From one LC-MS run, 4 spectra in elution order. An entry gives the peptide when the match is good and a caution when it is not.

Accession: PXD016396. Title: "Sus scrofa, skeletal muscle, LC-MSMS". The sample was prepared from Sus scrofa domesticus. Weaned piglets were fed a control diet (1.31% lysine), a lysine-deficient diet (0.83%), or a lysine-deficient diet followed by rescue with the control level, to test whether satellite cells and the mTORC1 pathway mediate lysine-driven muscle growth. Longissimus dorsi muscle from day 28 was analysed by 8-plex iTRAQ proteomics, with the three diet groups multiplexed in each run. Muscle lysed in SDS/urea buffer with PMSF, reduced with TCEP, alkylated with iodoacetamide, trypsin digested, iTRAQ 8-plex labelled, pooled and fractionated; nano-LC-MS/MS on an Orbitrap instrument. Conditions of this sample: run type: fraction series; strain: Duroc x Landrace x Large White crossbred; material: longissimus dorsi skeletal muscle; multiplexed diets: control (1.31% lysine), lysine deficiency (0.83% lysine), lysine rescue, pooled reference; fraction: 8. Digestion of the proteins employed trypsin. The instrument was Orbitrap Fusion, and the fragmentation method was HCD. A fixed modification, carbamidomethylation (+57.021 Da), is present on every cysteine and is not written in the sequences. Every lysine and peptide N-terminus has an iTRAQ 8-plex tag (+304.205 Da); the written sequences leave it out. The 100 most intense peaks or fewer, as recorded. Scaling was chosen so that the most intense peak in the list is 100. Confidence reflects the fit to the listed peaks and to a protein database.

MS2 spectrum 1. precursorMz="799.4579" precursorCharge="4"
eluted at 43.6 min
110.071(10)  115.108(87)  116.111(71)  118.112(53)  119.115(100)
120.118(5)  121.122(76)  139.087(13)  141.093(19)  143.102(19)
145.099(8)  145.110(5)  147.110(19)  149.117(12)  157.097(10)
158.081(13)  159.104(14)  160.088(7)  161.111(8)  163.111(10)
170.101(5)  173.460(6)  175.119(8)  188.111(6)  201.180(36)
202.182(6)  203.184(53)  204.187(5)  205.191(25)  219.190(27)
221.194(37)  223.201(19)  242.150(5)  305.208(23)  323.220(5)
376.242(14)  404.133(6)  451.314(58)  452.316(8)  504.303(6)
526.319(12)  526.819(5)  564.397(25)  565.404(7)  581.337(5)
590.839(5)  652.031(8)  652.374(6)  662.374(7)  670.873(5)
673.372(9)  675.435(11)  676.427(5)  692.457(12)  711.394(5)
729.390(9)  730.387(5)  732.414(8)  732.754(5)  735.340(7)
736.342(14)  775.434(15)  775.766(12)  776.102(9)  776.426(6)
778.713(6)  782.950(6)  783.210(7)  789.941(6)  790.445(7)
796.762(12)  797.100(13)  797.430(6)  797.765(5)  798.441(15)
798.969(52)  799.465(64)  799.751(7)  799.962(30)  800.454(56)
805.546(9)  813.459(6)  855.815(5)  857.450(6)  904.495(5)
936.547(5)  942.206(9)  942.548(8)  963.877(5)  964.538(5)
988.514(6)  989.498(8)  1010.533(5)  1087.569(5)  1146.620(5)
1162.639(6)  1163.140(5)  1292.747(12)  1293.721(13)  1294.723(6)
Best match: AQKDEEKM(ox)EIQEIQLK selected as M+2
Certainty: secure, 98%
Modifications: oxidation on M8
Molecular formula: C111[13C]28H238N34[15N]4O43S
Cleavages seen: 10 of 15
Fragment annotation:
tag reporter 119.115
tag reporter 115.108
tag reporter 121.122
tag reporter 116.111
y1 451.314
tag reporter 118.112
y2 564.397
b1 376.242
b12³⁺ 13C 797.100
y3 692.457
b12³⁺ 796.762
b4²⁺ 526.319
y3-NH3 675.435
b9³⁺ 673.372
y4 805.546
y1 13C 452.316
y2 13C 565.404
b2 504.303
b5-H2O 1162.639
b12³⁺ 13C2 797.430
tag reporter 120.118
b12³⁺ 13C3 797.765
b5²⁺ 590.839
b7³⁺ 581.337
b4²⁺ 13C 526.819

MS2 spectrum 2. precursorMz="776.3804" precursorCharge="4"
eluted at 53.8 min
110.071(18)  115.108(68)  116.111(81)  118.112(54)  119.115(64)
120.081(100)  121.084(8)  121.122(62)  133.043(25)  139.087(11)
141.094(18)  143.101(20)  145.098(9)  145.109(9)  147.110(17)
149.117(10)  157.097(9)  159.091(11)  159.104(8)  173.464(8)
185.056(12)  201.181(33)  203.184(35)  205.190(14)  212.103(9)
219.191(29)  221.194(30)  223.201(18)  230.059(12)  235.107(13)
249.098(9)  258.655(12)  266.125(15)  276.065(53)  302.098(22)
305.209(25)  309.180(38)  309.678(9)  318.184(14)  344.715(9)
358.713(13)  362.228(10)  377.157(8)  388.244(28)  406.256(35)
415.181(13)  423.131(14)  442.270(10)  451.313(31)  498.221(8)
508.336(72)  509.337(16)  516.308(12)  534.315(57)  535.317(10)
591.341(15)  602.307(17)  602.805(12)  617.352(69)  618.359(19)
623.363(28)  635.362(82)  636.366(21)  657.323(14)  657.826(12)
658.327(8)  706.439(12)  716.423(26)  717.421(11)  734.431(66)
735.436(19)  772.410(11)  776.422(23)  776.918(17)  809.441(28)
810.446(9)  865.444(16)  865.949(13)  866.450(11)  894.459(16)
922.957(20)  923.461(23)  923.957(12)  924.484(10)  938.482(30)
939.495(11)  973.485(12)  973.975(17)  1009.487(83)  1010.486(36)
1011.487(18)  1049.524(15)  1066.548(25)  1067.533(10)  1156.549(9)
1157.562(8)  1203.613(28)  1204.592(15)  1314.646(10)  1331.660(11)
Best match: TQTVCDFTN(deam)GELVQHQEWDGK selected as M+1
Certainty: probable, 90%
Modifications: deamidation on N9
Molecular formula: C120[13C]14H205N35[15N]2O45S
Cleavages seen: 18 of 20
Fragment annotation:
b6 1009.487
b3 635.362
tag reporter 116.111
y2 508.336
b3-H2O 617.352
tag reporter 115.108
b4 734.431
tag reporter 119.115
tag reporter 121.122
b2 534.315
tag reporter 118.112
int(CD) 276.065
b6 13C 1010.486
b1 406.256
y1 451.313
y5 938.482
y7 1203.613
y3 623.363
y4 809.441
b4-H2O 716.423
immonium C(cam) 133.043
y6 1066.548
tag ion 305.209
y13²⁺ 13C 923.461
int(N(deam)GE) 302.098
b3 13C 636.366
y13²⁺ 922.957
b3-H2O 13C 618.359
b4 13C 735.436
b6 13C2 1011.487
immonium H 110.071
y7²⁺ 602.307
b5 894.459
y2 13C 509.337
y12²⁺ 865.444
int(QH) 266.125
y6-NH3 1049.524
int(CDF) 423.131
y8-H2O²⁺ 657.323
y12²⁺ 13C 865.949
int(N(deam)GEL) 415.181
b2-H2O 516.308
a4 706.439
y14²⁺ 973.485
y8-H2O²⁺ 13C 657.826
y7²⁺ 13C 602.805
y13²⁺ 13C2 923.957
immonium W 159.091
y12²⁺ 13C2 866.450
b4-H2O 13C 717.421
y10²⁺ 772.410
y8 1331.660
y8-NH3 1314.646
b2 13C 535.317
y4 13C 810.446
b7 1156.549
y8-H2O²⁺ 13C2 658.327
b7 13C 1157.562

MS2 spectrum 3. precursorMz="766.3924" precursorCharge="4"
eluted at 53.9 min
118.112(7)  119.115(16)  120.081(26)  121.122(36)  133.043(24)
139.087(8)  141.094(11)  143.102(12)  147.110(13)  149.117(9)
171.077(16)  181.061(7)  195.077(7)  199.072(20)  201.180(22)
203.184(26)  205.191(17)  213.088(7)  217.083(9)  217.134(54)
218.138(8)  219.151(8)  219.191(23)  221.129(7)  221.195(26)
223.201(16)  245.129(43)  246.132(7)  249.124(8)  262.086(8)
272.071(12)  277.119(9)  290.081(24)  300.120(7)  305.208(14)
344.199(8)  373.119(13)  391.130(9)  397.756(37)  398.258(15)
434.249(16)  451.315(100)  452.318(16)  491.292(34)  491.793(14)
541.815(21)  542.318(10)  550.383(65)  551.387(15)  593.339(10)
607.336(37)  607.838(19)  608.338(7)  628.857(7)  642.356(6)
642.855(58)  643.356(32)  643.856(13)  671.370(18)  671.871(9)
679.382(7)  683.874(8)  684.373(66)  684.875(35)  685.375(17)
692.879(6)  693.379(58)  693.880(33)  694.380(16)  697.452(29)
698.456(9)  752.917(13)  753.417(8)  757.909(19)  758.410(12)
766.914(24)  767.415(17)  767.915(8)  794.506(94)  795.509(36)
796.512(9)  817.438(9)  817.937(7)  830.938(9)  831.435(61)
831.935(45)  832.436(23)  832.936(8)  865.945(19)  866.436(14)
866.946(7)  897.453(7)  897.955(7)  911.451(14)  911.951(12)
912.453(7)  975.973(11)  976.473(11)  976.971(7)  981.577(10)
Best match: EKDTMATFECETSEPFVK selected as M+1
Certainty: secure, 99%
Modifications: only the fixed ones
Molecular formula: C113[13C]21H213N30[15N]3O43S2
Cleavages seen: 13 of 17
Fragment annotation:
y1 451.315
y4 794.506
b7-H2O²⁺ 684.373
y2 550.383
b9²⁺ 831.435
b6²⁺ 642.855
b7²⁺ 693.379
int(PF-CO) 217.134
b9²⁺ 13C 831.935
int(PF) 245.129
y4²⁺ 397.756
b5²⁺ 607.336
y4 13C 795.509
tag reporter 121.122
b7-H2O²⁺ 13C 684.875
b3²⁺ 491.292
b7²⁺ 13C 693.880
b6²⁺ 13C 643.356
y3 697.452
int(EC) 290.081
immonium C(cam) 133.043
b9²⁺ 13C2 832.436
b4²⁺ 541.815
b8-H2O²⁺ 757.909
b5²⁺ 13C 607.838
b7-H2O²⁺ 13C2 685.375
y1 13C 452.318
tag reporter 119.115
b1 434.249
b7²⁺ 13C2 694.380
y4²⁺ 13C 398.258
y2 13C 551.387
b10²⁺ 911.451
b3²⁺ 13C 491.793
int(CET-H2O) 373.119
b6²⁺ 13C2 643.856
b8-H2O²⁺ 13C 758.410
b10²⁺ 13C 911.951
int(EC-H2O) 272.071
b11²⁺ 975.973
b11²⁺ 13C 976.473
b3 981.577
b4²⁺ 13C 542.318
y3 13C 698.456
int(FE) 277.119
y4 13C2 796.512
int(CET) 391.130
int(PF-CO) 13C 218.138
int(TF) 249.124
int(EC-CO) 262.086
b9²⁺ 13C3 832.936
b11²⁺ 13C2 976.971
b10²⁺ 13C2 912.453
int(PF) 13C 246.132
b5²⁺ 13C2 608.338
tag reporter 118.112
int(TF-CO) 221.129

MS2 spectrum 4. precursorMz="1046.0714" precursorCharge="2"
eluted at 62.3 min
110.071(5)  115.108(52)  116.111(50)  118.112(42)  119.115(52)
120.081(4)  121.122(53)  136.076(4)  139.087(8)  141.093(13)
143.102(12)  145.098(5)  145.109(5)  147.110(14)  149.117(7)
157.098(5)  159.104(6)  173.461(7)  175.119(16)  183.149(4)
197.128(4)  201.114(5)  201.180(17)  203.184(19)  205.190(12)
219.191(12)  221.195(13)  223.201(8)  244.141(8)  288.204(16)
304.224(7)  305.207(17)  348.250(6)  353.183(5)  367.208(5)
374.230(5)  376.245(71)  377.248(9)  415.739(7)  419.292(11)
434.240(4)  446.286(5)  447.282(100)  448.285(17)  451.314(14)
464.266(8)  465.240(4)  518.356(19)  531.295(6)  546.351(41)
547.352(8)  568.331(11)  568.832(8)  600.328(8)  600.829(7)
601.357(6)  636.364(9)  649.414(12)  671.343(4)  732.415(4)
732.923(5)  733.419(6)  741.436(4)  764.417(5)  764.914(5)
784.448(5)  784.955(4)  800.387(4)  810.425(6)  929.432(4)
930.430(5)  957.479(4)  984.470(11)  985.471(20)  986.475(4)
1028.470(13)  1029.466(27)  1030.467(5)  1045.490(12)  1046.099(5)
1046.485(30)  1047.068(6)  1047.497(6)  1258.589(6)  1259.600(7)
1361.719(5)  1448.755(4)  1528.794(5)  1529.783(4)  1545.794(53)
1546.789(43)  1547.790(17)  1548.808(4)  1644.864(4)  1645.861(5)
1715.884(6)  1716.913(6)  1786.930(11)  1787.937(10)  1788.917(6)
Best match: AAVPSGAS(-h2o)TGIYEALELR
Certainty: outside chance, 35%
Also possible: AAVPSGASTGIYE(-h2o)ALELR - outside chance, 25%; AAVPSGAST(-h2o)GIYEALELR - outside chance, 15%; AAVPS(-h2o)GASTGIYEALELR - outside chance, 10%
The site of the modification is ambiguous.
Fragment annotation under the best match:
b2 447.282
b1 376.245
tag reporter 121.122
y15 1545.794
tag reporter 115.108
tag reporter 119.115
tag reporter 116.111
y15 13C 1546.789
tag reporter 118.112
b3 546.351
a3 518.356
y15 13C2 1547.790
b2 13C 448.285
y1 175.119
y2 288.204
a2 419.292
b1 13C 377.248
b3 13C 547.352
y17 1715.884
a1 348.250
y5 601.357
y16 13C 1645.861
y15-NH3 1528.794
b12 1361.719
immonium Y 136.076
y14 1448.755
y16 1644.864
int(VP) 197.128